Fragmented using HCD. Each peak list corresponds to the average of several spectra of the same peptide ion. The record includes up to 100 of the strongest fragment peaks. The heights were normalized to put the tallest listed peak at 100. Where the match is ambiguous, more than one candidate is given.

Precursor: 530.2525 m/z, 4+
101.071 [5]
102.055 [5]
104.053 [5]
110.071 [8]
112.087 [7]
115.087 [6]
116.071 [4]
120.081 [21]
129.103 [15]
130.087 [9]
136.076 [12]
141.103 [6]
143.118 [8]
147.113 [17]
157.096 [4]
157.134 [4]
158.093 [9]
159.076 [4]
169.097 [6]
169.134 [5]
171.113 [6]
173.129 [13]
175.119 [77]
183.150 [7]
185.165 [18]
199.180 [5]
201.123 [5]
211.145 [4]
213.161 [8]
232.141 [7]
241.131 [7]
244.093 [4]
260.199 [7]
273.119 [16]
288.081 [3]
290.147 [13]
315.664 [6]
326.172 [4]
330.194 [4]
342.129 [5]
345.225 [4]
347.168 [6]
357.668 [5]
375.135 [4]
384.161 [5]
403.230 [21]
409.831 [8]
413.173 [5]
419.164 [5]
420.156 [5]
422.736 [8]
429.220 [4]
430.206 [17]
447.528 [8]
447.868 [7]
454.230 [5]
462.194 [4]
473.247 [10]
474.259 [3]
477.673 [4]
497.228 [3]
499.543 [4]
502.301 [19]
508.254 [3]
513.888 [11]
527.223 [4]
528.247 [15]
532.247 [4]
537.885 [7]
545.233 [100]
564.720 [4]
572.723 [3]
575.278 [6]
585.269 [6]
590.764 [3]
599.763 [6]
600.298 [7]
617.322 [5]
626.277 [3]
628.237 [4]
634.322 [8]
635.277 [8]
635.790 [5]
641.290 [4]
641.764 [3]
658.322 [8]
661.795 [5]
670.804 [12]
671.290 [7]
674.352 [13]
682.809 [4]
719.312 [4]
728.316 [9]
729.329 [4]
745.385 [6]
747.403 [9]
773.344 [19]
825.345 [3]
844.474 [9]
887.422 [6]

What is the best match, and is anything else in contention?
TRGDDIDAAC[+57.0215]GQLAGDVIDR
Confidence: firm, 99%

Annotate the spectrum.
{"101.071": "immonium Q", "112.087": "immonium R-NH3", "158.093": "b3^2+", "175.119": "y1", "241.131": "b2-NH3", "244.093": "int AGD", "273.119": "b5^2+", "288.081": "int GDD", "290.147": "y2", "403.230": "y3", "413.173": "b4-NH3", "430.206": "b4", "502.301": "y4", "527.223": "b5-H2O", "545.233": "b5", "600.298": "y5-NH3", "617.322": "y5", "641.290": "b6-NH3", "658.322": "b6", "674.352": "y6", "745.385": "y7", "773.344": "b7"}

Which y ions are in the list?
y1, y2, y3, y4, y5, y6 and y7.

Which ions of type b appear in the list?
b3, b4, b5, b6 and b7.